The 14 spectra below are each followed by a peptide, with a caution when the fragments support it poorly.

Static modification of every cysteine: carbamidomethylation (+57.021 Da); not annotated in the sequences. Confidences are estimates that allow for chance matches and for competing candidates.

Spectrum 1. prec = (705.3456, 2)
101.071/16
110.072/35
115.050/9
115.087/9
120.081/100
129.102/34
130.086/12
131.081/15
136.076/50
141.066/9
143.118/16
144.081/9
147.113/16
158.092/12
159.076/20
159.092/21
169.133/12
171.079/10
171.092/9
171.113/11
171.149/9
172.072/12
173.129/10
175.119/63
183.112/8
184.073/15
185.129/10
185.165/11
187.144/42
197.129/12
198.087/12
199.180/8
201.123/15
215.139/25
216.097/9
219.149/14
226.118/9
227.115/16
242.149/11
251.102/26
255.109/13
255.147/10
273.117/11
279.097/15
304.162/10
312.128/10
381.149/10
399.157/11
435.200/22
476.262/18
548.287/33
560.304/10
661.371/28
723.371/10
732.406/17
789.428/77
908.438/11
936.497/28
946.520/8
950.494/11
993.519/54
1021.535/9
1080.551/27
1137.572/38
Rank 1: GGGTGSGFGALLMER
Confidence: confident, 99%
Other possibilities: none
Modifications: none
Chemical formula: C59H96N18O20S
Calculated mass: 1408.6769 Da
Error: -0.2 ppm
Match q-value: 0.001
Protein match: Tubulin alpha-B chain (tba-2, P38669)
Location: 142-156
Protein's organism: Neurospora crassa
Peak assignments: 175.12 is y1; 304.16 is y2; 435.20 is y3; 548.29 is y4; 661.37 is y5; 732.41 is y6; 789.43 is y7; 936.50 is y8; 993.52 is y9; 1080.55 is y10; 1137.57 is y11; 115.05 is b2; 172.07 is b3; 273.12 is b4; 158.09 is y1-NH3; 255.11 is b4-H2O; 312.13 is b5-H2O; 131.08 is internal GT-CO; 141.07 is internal GT-H2O; 159.08 is internal GT; 185.13 is internal AL; 198.09 is internal GGT-H2O; 216.10 is internal GGT; 242.15 is internal GAL; 120.08 is imm F

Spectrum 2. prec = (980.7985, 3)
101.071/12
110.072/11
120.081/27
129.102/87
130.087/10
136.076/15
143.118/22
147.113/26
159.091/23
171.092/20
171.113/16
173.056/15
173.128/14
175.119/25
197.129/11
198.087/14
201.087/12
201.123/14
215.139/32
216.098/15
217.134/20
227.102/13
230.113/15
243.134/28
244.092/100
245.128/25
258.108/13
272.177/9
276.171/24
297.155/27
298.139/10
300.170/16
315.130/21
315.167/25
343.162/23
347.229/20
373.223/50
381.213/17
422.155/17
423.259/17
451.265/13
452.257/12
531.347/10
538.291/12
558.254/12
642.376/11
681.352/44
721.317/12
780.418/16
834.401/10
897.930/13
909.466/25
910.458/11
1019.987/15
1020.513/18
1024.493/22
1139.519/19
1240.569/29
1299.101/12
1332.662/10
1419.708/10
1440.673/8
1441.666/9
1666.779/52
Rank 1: GDAVAETQEPFKPESITDDEVTEYLR at M+1
Confidence: confident, 99%
Other possibilities: none
Modifications: none
Chemical formula: C127H195N31O49
Calculated mass: 2938.3720 Da
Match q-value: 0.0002
Protein match: Small ribosomal subunit protein bS1m (mrp51, A7UWX2)
Location: 219-244
Protein's organism: Neurospora crassa
Peak assignments: 175.12 is y1; 451.27 is y3; 681.35 is y5; 780.42 is y6; 909.47 is y7; 1024.49 is y8; 1139.52 is y9; 1240.57 is y10; 1440.67 is y12; 1666.78 is y14; 897.93 is y15(2+); 1019.99 is y17(2+); 1299.10 is y22(2+); 1441.67 is y25(2+); 173.06 is b2; 244.09 is b3; 343.16 is b4; 216.10 is a3; 315.17 is a4; 373.22 is internal PFK; 101.07 is imm Q; 120.08 is imm F; 136.08 is imm Y

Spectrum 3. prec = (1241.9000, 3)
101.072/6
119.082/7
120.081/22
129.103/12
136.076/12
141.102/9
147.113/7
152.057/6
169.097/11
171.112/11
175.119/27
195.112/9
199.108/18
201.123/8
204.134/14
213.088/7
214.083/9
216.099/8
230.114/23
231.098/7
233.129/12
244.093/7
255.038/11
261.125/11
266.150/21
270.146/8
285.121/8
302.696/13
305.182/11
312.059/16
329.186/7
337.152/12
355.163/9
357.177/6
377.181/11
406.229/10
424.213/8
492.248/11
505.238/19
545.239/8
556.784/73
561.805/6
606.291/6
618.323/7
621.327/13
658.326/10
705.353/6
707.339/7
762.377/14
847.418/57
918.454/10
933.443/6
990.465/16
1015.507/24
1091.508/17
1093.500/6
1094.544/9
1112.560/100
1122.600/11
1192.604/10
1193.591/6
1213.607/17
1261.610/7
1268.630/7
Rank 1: ALPTSS(+79.97)PTATTTTSSADFSSSLSTETPPAPESQTTGK at M+2
Confidence: unlikely, 30%
Other possibilities: ALPTSSPTATTTTSSADFSSSLS(+79.97)TETPPAPESQTTGK at M+2 (unlikely, 10%); ALPTS(+79.97)SPTATTTTSSADFSSSLSTETPPAPESQTTGK at M+2 (unlikely, 10%); something else (possible, 50%)
The fragments leave the site open.
Peak assignments (top candidate): 147.11 is y1; 204.13 is y2; 305.18 is y3; 406.23 is y4; 621.33 is y6; 847.42 is y8; 424.21 is y8(2+); 918.45 is y9; 1015.51 is y10; 1112.56 is y11; 556.78 is y11(2+); 1213.61 is y12; 129.10 is y1-H2O; 1094.54 is y11-H2O; 141.10 is internal PA-CO; 169.10 is internal PA; 171.11 is internal PT-CO; 195.11 is internal PP; 199.11 is internal PT; 201.12 is internal SL; 213.09 is internal TE-H2O; 216.10 is internal SQ; 230.11 is internal QT; 231.10 is internal TE; 255.04 is internal SS(+79.97); 266.15 is internal PPA; 270.15 is internal PTA; 492.25 is internal PPAPE; 101.07 is imm Q; 120.08 is imm F

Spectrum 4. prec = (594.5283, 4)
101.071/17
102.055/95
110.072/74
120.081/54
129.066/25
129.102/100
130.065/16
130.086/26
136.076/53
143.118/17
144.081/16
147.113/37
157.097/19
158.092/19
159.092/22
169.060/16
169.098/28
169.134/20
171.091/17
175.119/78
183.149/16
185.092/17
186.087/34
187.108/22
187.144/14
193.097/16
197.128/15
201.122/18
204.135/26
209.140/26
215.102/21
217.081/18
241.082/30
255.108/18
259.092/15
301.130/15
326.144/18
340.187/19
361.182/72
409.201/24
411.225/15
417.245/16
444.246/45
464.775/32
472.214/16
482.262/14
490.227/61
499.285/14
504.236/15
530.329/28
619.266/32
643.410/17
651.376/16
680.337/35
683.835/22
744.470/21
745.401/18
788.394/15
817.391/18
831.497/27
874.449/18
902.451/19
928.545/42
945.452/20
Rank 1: GQSAPWKDHLYTLEEEEGER at M+1
Confidence: probable, 90%
Other possibilities: none
Modifications: none
Chemical formula: C103H152N28O37
Calculated mass: 2373.0873 Da
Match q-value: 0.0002
Protein match: MYG1 protein (NCU03859, Q7RW75)
Location: 262-281
Protein's organism: Neurospora crassa
Peak assignments: 175.12 is y1; 361.18 is y3; 490.23 is y4; 619.27 is y5; 186.09 is b2; 504.24 is b9(2+); 472.21 is y4-H2O; 301.13 is y5-H2O(2+); 169.06 is b2-NH3; 255.11 is b3-H2O; 326.14 is b4-H2O; 683.84 is b12-H2O(2+); 158.09 is a2; 101.07 is imm Q; 102.06 is imm E; 110.07 is imm H; 136.08 is imm Y; 159.09 is imm W

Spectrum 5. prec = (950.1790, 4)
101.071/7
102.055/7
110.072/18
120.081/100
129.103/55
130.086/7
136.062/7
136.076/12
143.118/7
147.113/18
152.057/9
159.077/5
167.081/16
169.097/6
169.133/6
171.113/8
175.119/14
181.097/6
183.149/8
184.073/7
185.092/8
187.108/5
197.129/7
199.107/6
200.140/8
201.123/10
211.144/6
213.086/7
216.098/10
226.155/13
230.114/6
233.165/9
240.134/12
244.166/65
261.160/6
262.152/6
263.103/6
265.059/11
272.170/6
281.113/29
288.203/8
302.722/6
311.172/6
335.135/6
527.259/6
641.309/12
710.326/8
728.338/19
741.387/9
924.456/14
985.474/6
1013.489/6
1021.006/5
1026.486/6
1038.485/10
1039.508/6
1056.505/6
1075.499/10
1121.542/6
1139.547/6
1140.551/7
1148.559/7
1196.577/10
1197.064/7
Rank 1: IFEHNSPVNTPS(+79.97)PSAATEEISKNDLES(+79.97)PERDPK at M+2
Confidence: possible, 40%
Other possibilities: IFEHNSPVNTPS(+79.97)PS(+79.97)AATEEISKNDLESPERDPK at M+2 (unlikely, 10%); IFEHNSPVNTPSPSAATEEIS(+79.97)KNDLES(+79.97)PERDPK at M+2 (unlikely, 10%); IFEHNSPVNTPS(+79.97)PSAATEEIS(+79.97)KNDLESPERDPK at M+2 (unlikely, 5%); something else (unlikely, 35%)
The fragments leave the site open.
Peak assignments (top candidate): 147.11 is y1; 244.17 is y2; 741.39 is y6; 1197.06 is y21(2+); 261.16 is b2; 527.26 is b4; 641.31 is b5; 728.34 is b6; 924.46 is b8; 1038.49 is b9; 1139.55 is b10; 129.10 is y1-H2O; 130.09 is y1-NH3; 226.16 is y2-H2O; 710.33 is b6-H2O; 1121.54 is b10-H2O; 233.17 is a2; 159.08 is internal SA; 167.08 is internal SP-H2O; 169.13 is internal PV-CO; 171.11 is internal TP-CO; 181.10 is internal TP-H2O; 185.09 is internal SP; 197.13 is internal PV; 199.11 is internal TP; 201.12 is internal IS; 213.09 is internal DP; 216.10 is internal NT; 230.11 is internal SAA; 265.06 is internal PS(+79.97); 311.17 is internal PVN; 102.06 is imm E; 110.07 is imm H; 120.08 is imm F; 1140.55 is b10 isotope

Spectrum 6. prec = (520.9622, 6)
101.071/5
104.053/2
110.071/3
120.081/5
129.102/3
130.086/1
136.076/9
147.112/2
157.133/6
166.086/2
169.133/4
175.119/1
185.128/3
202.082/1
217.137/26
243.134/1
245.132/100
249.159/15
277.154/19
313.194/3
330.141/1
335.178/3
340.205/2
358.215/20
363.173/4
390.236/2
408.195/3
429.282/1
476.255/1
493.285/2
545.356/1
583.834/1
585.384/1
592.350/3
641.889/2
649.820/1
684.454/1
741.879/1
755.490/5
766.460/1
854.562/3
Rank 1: ALLAHFLGKEEADSLQIVSNQVAVRPGKK at M+2
Confidence: probable, 85%
Other possibilities: something else (unlikely, 15%)
Modifications: none
Chemical formula: C139H232N40O41
Calculated mass: 3117.7299 Da
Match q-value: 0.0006
Protein match: Phosphoserine phosphatase (NCU06554, Q1K8F2)
Location: 121-149
Protein's organism: Neurospora crassa
Peak assignments: 147.11 is y1; 429.28 is y4; 585.38 is y5; 684.45 is y6; 755.49 is y7; 854.56 is y8; 592.35 is y11(2+); 641.89 is y12(2+); 185.13 is b2; 766.46 is b7; 741.88 is b14(2+); 129.10 is y1-H2O; 130.09 is y1-NH3; 583.83 is y11-NH3(2+); 157.13 is a2; 101.07 is imm Q; 110.07 is imm H; 120.08 is imm F

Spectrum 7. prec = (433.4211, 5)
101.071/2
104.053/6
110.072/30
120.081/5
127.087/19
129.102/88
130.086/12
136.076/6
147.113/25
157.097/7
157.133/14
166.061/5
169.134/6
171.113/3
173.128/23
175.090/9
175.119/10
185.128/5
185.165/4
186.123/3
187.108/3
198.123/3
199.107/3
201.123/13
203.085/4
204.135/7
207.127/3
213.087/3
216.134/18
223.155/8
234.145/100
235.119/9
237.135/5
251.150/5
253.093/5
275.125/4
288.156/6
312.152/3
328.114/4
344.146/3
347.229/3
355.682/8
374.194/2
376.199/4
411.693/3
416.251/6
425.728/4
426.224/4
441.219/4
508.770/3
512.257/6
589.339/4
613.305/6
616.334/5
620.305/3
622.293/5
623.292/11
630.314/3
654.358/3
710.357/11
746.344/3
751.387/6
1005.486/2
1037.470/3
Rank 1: LAIVHHPDKNPDDPTAHER at M+1
Confidence: confident, 98%
Other possibilities: none
Modifications: none
Chemical formula: C93H144N30O30
Calculated mass: 2161.0665 Da
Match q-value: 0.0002
Protein match: DnaJ domain-containing protein (NCU06052, Q7S4Z8)
Location: 29-47
Protein's organism: Neurospora crassa
Peak assignments: 175.12 is y1; 441.22 is y3; 512.26 is y4; 613.31 is y5; 710.36 is y6; 355.68 is y6(2+); 1037.47 is y9; 746.34 is y13(2+); 622.29 is y16(3+); 185.13 is b2; 620.31 is b17(3+); 157.13 is a2; 110.07 is imm H

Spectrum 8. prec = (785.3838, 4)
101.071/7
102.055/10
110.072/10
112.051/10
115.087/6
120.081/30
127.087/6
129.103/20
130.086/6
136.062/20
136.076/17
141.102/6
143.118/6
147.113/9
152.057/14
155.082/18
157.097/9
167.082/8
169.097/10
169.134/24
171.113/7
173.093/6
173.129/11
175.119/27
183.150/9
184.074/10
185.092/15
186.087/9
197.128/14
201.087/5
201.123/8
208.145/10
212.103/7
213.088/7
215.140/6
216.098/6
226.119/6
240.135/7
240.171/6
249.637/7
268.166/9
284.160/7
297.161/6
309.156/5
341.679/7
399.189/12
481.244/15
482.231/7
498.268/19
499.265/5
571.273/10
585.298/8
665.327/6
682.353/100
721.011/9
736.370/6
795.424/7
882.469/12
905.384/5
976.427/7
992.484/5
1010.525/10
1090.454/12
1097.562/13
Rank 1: SPS(+79.97)PGTLANANPGLPVSDTALSGASLPSPPER at M+1
Confidence: possible, 60%
Other possibilities: S(+79.97)PSPGTLANANPGLPVSDTALSGASLPSPPER at M+1 (unlikely, 20%); SPSPGT(+79.97)LANANPGLPVSDTALSGASLPSPPER at M+1 (unlikely, 10%)
The fragments leave the site open.
Protein match: Protein SDS23 (NCU02358, Q7S4W8)
Location: 10-41
Protein's organism: Neurospora crassa
Peak assignments (top candidate): 175.12 is y1; 498.27 is y4; 249.64 is y4(2+); 585.30 is y5; 682.35 is y6; 341.68 is y6(2+); 882.47 is y8; 1010.53 is y10; 1097.56 is y11; 185.09 is b2; 905.38 is b9; 1090.45 is b11; 481.24 is y4-NH3; 665.33 is y6-NH3; 167.08 is b2-H2O; 992.48 is b11-H3PO4; 157.10 is a2; 216.10 is internal SGA; 268.17 is internal PGL; 284.16 is internal PVS; 399.19 is internal PVSD; 571.27 is internal PVSDTA; 102.06 is imm E

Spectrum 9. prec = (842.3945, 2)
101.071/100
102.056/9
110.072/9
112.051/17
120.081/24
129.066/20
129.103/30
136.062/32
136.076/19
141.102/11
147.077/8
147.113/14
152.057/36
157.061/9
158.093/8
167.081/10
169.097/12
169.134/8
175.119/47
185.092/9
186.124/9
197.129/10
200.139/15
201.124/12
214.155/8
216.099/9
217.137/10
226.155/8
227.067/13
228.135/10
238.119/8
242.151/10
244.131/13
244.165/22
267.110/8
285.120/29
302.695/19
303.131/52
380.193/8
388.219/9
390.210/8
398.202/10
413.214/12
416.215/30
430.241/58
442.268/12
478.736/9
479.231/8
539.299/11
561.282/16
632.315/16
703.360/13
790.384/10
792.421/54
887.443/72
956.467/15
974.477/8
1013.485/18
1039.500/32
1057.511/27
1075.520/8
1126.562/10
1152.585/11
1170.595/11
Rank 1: SSQILTS(+79.97)PSAAMPSAR
Confidence: probable, 85%
Other possibilities: SSQILT(+79.97)SPSAAMPSAR (unlikely, 10%)
The fragments leave the site open.
Modifications: phosphorylation on S7
Chemical formula: C66H115N20O27PS
Calculated mass: 1682.7699 Da
Error: +2.7 ppm
Protein match: DUF4045 domain-containing protein (NCU00219, Q7RXK8)
Location: 143-158
Protein's organism: Neurospora crassa
Peak assignments (top candidate): 175.12 is y1; 430.24 is y4; 561.28 is y5; 632.32 is y6; 703.36 is y7; 790.38 is y8; 887.44 is y9; 303.13 is b3; 416.22 is b4; 158.09 is y1-NH3; 413.21 is y4-NH3; 956.47 is y10-H3PO4; 478.74 is y10-H3PO4(2+); 1057.51 is y11-H3PO4; 1170.60 is y12-H3PO4; 157.06 is b2-H2O; 285.12 is b3-H2O; 398.20 is b4-H2O; 147.08 is a2; 388.22 is a4; 442.27 is internal SQIL; 101.07 is imm Q

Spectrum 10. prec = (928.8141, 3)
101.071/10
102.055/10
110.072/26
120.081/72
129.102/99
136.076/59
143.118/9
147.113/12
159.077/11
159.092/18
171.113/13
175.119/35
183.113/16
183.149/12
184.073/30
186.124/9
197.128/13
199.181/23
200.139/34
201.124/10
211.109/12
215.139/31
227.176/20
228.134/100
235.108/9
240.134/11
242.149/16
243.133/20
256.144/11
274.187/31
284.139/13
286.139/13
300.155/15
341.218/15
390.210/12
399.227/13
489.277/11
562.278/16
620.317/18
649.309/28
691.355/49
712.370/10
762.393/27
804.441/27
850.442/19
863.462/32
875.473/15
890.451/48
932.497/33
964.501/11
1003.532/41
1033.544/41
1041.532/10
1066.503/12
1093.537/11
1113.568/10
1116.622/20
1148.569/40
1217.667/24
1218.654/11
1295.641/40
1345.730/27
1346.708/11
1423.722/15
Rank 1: INLETGKIEDFVKFDTGAIAMVTGGR at M+2
Confidence: confident, 99%
Other possibilities: none
Modifications: none
Chemical formula: C123H200N32O39S
Calculated mass: 2781.4371 Da
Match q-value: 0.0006
Protein match: 40S ribosomal protein S4 (NCU02181, Q7SE03)
Location: 162-187
Protein's organism: Neurospora crassa
Peak assignments: 175.12 is y1; 390.21 is y4; 489.28 is y5; 620.32 is y6; 691.36 is y7; 804.44 is y8; 875.47 is y9; 932.50 is y10; 1033.54 is y11; 1148.57 is y12; 1295.64 is y13; 1423.72 is y14; 712.37 is y14(2+); 890.45 is y25(3+); 228.13 is b2; 341.22 is b3; 1113.57 is b10; 211.11 is b2-NH3; 200.14 is a2; 242.15 is internal GAI; 102.06 is imm E; 120.08 is imm F

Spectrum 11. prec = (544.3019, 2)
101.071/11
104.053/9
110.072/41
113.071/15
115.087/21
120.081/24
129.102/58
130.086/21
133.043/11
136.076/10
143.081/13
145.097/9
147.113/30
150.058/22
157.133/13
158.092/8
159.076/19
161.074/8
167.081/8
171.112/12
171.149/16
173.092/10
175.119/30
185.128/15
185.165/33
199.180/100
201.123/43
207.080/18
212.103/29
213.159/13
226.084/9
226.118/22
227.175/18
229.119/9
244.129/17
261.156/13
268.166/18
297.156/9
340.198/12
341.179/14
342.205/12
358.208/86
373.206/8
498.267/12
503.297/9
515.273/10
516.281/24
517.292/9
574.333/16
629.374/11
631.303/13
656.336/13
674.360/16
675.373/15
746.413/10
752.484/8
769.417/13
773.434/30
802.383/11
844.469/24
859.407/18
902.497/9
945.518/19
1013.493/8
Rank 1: AATAVRPITGM
Confidence: confident, 99%
Other possibilities: none
Modifications: none
Chemical formula: C46H82N14O14S
Calculated mass: 1086.5856 Da
Error: +3.4 ppm
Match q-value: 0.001
Protein match: Cytochrome c oxidase subunit 9, mitochondrial (cox-17, Q7S5M7)
Location: 2-12
Protein's organism: Neurospora crassa
Peak assignments: 150.06 is y1; 207.08 is y2; 674.36 is y6; 773.43 is y7; 844.47 is y8; 945.52 is y9; 143.08 is b2; 244.13 is b3; 226.12 is b3-H2O; 297.16 is b4-H2O; 115.09 is a2; 104.05 is imm M

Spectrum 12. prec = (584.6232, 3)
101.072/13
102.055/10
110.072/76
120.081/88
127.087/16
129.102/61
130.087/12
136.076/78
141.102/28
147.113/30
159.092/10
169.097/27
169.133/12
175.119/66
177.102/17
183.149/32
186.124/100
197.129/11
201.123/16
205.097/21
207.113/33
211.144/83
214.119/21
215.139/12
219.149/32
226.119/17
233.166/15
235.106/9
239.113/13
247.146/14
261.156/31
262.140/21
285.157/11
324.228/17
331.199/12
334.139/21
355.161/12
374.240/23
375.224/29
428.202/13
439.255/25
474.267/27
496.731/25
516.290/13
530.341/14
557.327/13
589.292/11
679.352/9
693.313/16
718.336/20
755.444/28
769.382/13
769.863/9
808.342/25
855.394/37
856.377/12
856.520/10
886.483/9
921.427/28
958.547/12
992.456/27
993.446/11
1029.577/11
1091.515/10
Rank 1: NVGFELVHHEDLADR at M+1
Confidence: confident, 99%
Other possibilities: none
Modifications: none
Chemical formula: C76H115N23O25
Calculated mass: 1749.8434 Da
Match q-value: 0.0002
Protein match: Sterol 24-C-methyltransferase erg-4 (erg-4, Q9P3R1)
Location: 275-289
Protein's organism: Neurospora crassa
Peak assignments: 175.12 is y1; 474.27 is y4; 589.29 is y5; 718.34 is y6; 855.39 is y7; 428.20 is y7(2+); 992.46 is y8; 496.73 is y8(2+); 1091.52 is y9; 214.12 is b2; 186.12 is a2; 334.14 is internal GFE; 102.06 is imm E; 110.07 is imm H; 120.08 is imm F

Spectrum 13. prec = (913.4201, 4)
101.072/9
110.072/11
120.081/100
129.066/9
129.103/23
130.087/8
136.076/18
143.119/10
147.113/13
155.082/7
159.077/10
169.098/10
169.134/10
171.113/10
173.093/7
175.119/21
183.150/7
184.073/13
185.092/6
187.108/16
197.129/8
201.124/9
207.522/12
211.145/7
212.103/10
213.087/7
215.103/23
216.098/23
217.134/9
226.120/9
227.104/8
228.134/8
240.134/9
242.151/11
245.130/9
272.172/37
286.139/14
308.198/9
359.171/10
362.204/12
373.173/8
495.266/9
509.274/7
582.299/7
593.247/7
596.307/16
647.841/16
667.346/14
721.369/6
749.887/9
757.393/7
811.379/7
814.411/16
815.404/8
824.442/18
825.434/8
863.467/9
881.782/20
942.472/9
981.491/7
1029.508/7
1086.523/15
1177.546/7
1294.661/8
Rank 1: IQS(+79.97)DLAETQDDSESQGPVGIGFPMNKPAHTTAAR at M+2
Confidence: unlikely, 20%
Other possibilities: IQSDLAETQDDSES(+79.97)QGPVGIGFPMNKPAHTTAAR at M+2 (unlikely, 15%); IQSDLAETQDDS(+79.97)ESQGPVGIGFPMNKPAHTTAAR at M+2 (unlikely, 15%); IQSDLAET(+79.97)QDDSESQGPVGIGFPMNKPAHTTAAR at M+2 (unlikely, 10%); something else (possible, 40%)
The fragments leave the site open.
Peak assignments (top candidate): 175.12 is y1; 824.44 is y8; 647.84 is y12(2+); 721.37 is y13(2+); 749.89 is y14(2+); 242.15 is b2; 228.13 is internal GIG; 101.07 is imm Q; 110.07 is imm H; 120.08 is imm F

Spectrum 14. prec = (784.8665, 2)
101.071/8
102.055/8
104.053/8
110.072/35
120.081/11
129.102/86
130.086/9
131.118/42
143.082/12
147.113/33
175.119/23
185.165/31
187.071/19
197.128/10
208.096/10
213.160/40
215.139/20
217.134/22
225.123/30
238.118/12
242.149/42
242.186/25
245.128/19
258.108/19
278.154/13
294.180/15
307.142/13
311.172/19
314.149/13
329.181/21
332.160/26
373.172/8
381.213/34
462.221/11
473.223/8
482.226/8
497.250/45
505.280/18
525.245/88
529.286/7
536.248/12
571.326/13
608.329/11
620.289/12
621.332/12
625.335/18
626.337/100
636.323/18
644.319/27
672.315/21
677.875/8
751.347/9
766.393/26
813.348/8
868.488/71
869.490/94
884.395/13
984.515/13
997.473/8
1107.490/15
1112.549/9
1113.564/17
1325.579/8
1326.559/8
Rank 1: LQSMGGGGQDMGGLMK at M+2
Confidence: confident, 99%
Other possibilities: none
Modifications: none
Chemical formula: C62H107N19O22S3
Calculated mass: 1565.7000 Da
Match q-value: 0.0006
Protein match: Signal recognition particle 54 kDa protein (NCU09696, Q1K6J6)
Location: 460-475
Protein's organism: Neurospora crassa
Peak assignments: 147.11 is y1; 278.15 is y2; 505.28 is y5; 636.32 is y6; 751.35 is y7; 1107.49 is y12; 1325.58 is y14; 242.15 is b2; 329.18 is b3; 129.10 is y1-H2O; 130.09 is y1-NH3; 225.12 is b2-NH3; 311.17 is b3-H2O; 101.07 is imm Q; 104.05 is imm M

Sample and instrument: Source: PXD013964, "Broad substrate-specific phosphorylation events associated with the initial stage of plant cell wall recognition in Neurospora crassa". Taxon: Neurospora crassa. Cleaved with trypsin. Measured on Q Exactive.